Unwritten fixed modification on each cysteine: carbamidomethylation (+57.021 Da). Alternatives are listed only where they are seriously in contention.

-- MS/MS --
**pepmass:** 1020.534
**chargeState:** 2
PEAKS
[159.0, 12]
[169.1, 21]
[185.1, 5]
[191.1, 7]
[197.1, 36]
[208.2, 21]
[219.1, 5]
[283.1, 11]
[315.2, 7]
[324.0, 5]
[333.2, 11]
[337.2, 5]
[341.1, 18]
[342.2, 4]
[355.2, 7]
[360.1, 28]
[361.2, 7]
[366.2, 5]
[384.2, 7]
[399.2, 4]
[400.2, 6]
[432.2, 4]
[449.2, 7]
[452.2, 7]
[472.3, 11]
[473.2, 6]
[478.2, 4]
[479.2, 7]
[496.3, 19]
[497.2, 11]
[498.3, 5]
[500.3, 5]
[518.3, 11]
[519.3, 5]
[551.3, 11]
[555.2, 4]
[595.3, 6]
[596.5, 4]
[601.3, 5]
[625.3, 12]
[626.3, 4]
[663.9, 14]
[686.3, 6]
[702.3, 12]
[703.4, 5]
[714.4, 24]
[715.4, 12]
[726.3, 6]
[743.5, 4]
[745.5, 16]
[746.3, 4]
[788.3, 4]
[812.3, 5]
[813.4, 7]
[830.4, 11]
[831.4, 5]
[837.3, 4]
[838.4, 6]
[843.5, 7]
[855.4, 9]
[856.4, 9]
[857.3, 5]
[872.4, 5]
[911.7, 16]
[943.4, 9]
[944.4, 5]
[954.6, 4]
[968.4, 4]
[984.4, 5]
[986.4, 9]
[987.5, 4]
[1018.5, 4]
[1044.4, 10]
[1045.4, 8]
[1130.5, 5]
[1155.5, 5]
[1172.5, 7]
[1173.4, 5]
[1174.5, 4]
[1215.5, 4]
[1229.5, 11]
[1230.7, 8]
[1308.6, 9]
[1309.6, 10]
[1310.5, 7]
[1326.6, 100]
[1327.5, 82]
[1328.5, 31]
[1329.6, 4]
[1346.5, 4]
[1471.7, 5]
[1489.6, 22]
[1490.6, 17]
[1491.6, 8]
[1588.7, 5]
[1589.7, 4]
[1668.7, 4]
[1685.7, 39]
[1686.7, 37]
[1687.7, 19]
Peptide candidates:
* FAK[Label:13C(6)15N(2)]PVYPGQTLQTEMWK[Label:13C(6)15N(2)] 0.99
Modifications: a heavy SILAC label on K3 and a heavy SILAC label on K17; Formula: C83[13C]12H142N18[15N]4O25S; Calculated monoisotopic mass: 2039.0521 Da; Backbone bonds with an ion: 14 of 16; Taxon: Homo sapiens; Measured neutral mass: 2039.053 Da; Residues the ladder does not order: F1-A2, W16-K17
Fragment ions:
341.1	y(2)
472.3	y(3)
601.3	y(4)
702.3	y(5)
830.4	y(6)
943.4	y(7)
1044.4	y(8)
1172.5	y(9)
1229.5	y(10)
1326.6	y(11)
663.9	y(11)^2
1489.6	y(12)
745.5	y(12)^2
1588.7	y(13)
1685.7	y(14)
843.5	y(14)^2
911.7	y(15)^2
219.1	b(2)
355.2	b(3)
452.2	b(4)
551.3	b(5)
714.4	b(6)
324.0	y(2)-17
812.3	y(6)-18
1155.5	y(9)-17
1308.6	y(11)-18
1309.6	y(11)-17
1471.7	y(12)-18
1668.7	y(14)-17
337.2	b(3)-18
191.1	a(2)
686.3	a(6)
968.4	a(9)
159.0	immonium W
703.4	y(5) iso1
715.4	b(6) iso1
831.4	y(6) iso1
944.4	y(7) iso1
1045.4	y(8) iso1
1173.4	y(9) iso1
1230.7	y(10) iso1
1310.5	y(11)-17 iso1
1327.5	y(11) iso1
1490.6	y(12) iso1
1589.7	y(13) iso1
1686.7	y(14) iso1

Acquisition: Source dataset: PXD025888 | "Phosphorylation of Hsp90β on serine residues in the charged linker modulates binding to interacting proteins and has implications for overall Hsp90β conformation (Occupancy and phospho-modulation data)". This one is from Homo sapiens. Instrument: Orbitrap Fusion. MS2 resolution: low (0.5 m/z tolerance).